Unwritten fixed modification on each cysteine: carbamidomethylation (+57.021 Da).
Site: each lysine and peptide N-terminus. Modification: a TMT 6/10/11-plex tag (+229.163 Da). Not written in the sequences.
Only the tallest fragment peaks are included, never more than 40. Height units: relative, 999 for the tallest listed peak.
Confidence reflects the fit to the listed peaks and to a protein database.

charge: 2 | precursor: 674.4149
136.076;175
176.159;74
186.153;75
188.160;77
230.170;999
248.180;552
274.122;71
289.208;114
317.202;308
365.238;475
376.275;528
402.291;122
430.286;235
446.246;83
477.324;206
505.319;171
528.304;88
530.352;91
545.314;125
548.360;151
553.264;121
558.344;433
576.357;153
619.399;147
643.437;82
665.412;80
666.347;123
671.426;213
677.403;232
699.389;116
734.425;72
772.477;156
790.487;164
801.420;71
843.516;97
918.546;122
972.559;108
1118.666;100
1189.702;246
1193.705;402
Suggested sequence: SLQLTAEK
How sure: 99%
Lower-ranked matches: -
Modified residues: only the fixed ones
Molecular formula: C54[13C]8H108N12[15N]2O18
Theoretical neutral mass: 1346.8175 Da
Precursor error: -1.7 ppm
Bonds covered: 7 of 7
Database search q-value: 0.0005
Observed mass: 1346.815 Da
Order taken from the database: none
Peak assignments: 230.170 is tag ion; 376.275 is y1; 558.344 is b3; 317.202 is b1; 430.286 is b2; 677.403 is y4; 671.426 is b4; 505.319 is y2; 790.487 is y5; 772.477 is b5; 576.357 is y3; 918.546 is y6; 402.291 is a2; 289.208 is a1; 972.559 is b7; 843.516 is b6; 530.352 is a3; 643.437 is a4; 665.412 is precursor-H2O++

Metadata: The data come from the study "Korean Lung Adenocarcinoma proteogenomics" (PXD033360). The sample comes from Homo sapiens. For digestion, trypsin was used. The instrument in this experiment was Q Exactive; ions were fragmented by HCD.